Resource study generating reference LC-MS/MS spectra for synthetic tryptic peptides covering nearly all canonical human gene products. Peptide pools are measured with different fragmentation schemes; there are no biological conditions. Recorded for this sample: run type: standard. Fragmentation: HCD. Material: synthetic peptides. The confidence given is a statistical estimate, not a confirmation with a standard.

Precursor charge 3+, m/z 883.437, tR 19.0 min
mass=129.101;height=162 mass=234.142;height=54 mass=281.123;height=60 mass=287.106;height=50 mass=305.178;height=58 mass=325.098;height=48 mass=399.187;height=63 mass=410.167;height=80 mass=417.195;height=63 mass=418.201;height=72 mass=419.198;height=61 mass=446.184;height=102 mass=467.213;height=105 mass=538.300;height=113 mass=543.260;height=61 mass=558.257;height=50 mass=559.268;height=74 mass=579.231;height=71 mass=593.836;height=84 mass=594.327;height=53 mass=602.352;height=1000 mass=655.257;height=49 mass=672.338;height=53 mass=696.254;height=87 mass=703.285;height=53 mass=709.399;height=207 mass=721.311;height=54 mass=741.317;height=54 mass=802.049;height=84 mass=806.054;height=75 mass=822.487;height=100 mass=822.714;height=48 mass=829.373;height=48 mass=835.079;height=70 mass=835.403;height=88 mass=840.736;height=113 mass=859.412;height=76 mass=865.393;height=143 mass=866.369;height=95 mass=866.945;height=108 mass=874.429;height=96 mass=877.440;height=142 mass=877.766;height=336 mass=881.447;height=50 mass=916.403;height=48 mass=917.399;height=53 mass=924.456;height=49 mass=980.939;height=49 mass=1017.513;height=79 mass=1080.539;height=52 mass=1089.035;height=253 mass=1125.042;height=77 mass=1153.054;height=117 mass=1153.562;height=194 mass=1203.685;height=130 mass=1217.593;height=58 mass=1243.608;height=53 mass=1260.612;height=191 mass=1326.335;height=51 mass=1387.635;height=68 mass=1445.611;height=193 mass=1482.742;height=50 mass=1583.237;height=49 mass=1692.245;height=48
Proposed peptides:
1. KSQGAGSGQDEADVDPQRPPRPEVK (0.90)
Share of listed intensity explained: 54%
Backbone bonds with an ion: 8 of 24
Neutral mass: 2647.289 Da
Order not shown by the fragments: S2-Q3, G4-Q9, E11-D13, V14-D15, P16-R18, P19-R21, P22-K25
Fragment ions:
mass=129.101;height=162 [y1-H2O] mass=234.142;height=54 [?] mass=281.123;height=60 [?] mass=287.106;height=50 [?] mass=305.178;height=58 [?] mass=325.098;height=48 [?] mass=399.187;height=63 [?] mass=410.167;height=80 [?] mass=417.195;height=63 [?] mass=418.201;height=72 [?] mass=419.198;height=61 [?] mass=446.184;height=102 [?] mass=467.213;height=105 [?] mass=538.300;height=113 [?] mass=543.260;height=61 [?] mass=558.257;height=50 [?] mass=559.268;height=74 [?] mass=579.231;height=71 [?] mass=593.836;height=84 [y10-NH3++] mass=594.327;height=53 [?] mass=602.352;height=1000 [y10++] mass=655.257;height=49 [?] mass=672.338;height=53 [?] mass=696.254;height=87 [?] mass=703.285;height=53 [?] mass=709.399;height=207 [y12++] mass=721.311;height=54 [?] mass=741.317;height=54 [?] mass=802.049;height=84 [?] mass=806.054;height=75 [?] mass=822.487;height=100 [y7] mass=822.714;height=48 [?] mass=829.373;height=48 [?] mass=835.079;height=70 [?] mass=835.403;height=88 [?] mass=840.736;height=113 [y24+++] mass=859.412;height=76 [?] mass=865.393;height=143 [?] mass=866.369;height=95 [?] mass=866.945;height=108 [y15++] mass=874.429;height=96 [?] mass=877.440;height=142 [precursor-H2O+++] mass=877.766;height=336 [precursor-NH3+++] mass=881.447;height=50 [?] mass=916.403;height=48 [b10] mass=917.399;height=53 [b10 13C] mass=924.456;height=49 [y16++] mass=980.939;height=49 [?] mass=1017.513;height=79 [?] mass=1080.539;height=52 [y20-NH3++] mass=1089.035;height=253 [b21++] mass=1125.042;height=77 [?] mass=1153.054;height=117 [y22++] mass=1153.562;height=194 [y22++ 13C] mass=1203.685;height=130 [y10] mass=1217.593;height=58 [?] mass=1243.608;height=53 [?] mass=1260.612;height=191 [y24++] mass=1326.335;height=51 [?] mass=1387.635;height=68 [?] mass=1445.611;height=193 [b15] mass=1482.742;height=50 [?] mass=1583.237;height=49 [?] mass=1692.245;height=48 [?]